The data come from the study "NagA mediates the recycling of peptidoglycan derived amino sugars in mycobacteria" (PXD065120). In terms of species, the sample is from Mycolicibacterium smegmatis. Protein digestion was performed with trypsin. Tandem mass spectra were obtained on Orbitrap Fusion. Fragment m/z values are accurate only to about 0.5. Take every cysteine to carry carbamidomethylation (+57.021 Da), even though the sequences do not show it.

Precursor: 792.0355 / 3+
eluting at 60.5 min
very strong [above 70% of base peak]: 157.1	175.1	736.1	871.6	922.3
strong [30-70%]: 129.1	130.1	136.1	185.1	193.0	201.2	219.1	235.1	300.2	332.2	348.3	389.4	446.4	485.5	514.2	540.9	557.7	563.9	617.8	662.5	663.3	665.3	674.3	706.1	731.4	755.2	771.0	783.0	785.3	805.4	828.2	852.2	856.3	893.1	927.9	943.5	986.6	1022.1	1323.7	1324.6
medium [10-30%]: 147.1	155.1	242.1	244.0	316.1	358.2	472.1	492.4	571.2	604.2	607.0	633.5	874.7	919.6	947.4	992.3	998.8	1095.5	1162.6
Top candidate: ALM(+15.99)AETSAIFGGEHSAHYYFR
Est. probability: 99%
Modified residues: oxidation on M3 | Chemical formula: C107H152N28O32S | Calculated monoisotopic mass: 2373.0848 Da | Precursor error: -0.1 ppm | Backbone bonds with an ion: 12 of 20 | Source protein: Phosphomannomutase/phosphoglucomutase (MSMEG_1834, A0QTG6) | Precursor neutral mass: 2373.085 Da | Order not fixed by the main ion series: A1-L2, A8-I9, G11-H14, H17-F20
Peak identities: immonium Y at 136.1 | a2 or y1-H2O at 157.1 | y1 at 175.1 | b2 at 185.1 | b3 at 332.2 | b6 or y10²⁺ at 633.5 | y11²⁺ at 662.5 | y12²⁺ at 736.1 | y5 at 785.3 | y14²⁺ at 828.2 | y6 at 856.3 | y15²⁺ at 871.6 | y16²⁺ at 922.3 | y7 at 943.5 | y17²⁺ at 986.6 | y18²⁺ at 1022.1 | y19²⁺ at 1095.5 | y11 at 1323.7 | y11 13C at 1324.6